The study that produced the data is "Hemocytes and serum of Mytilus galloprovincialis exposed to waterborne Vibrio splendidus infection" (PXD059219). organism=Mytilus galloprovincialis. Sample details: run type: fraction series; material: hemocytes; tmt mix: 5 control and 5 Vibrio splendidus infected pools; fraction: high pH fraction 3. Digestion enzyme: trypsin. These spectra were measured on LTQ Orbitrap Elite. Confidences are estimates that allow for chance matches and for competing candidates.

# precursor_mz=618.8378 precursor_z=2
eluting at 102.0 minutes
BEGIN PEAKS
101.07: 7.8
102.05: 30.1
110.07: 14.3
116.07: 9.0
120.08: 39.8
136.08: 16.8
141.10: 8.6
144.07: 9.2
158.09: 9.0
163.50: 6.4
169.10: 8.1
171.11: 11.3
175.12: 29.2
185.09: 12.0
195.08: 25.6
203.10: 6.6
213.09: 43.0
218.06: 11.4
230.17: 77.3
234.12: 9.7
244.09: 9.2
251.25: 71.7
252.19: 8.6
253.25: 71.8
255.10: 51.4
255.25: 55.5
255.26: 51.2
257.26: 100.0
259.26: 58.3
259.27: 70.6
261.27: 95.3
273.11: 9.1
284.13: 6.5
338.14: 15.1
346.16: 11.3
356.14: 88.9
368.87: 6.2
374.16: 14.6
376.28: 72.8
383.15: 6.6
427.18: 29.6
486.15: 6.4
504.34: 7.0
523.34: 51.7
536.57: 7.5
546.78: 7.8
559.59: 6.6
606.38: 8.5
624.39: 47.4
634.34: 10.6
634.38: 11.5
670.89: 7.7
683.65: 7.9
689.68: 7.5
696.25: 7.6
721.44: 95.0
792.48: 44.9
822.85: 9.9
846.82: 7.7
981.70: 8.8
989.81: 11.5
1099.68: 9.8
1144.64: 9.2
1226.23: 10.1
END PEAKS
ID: [Acetyl]-TETAAPTFK[TMT6plex], 99%
Precursor mass error: +0.8 ppm
Bonds covered: 8 of 8
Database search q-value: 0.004
From protein: GTP-binding nuclear protein (MGAL_10B061230, A0A140H125)
Location: 2-10
Organism: Mytilus galloprovincialis
Measured neutral mass: 1235.661 Da
Identified fragments:
y1 +K[TMT6plex]: 376.28
y2 +F: 523.34
y3 +T: 624.39
y4 +P: 721.44
y5 +A: 792.48
b1 +[Acetyl]-T: 144.07
b2 +E: 273.11
b3 +T: 374.16
y3-18: 606.38
b2-18: 255.10
b3-18: 356.14
b4-18: 427.18
a1: 116.07
a3: 346.16
immonium E: 102.05
immonium F: 120.08
cleaved tag: 230.17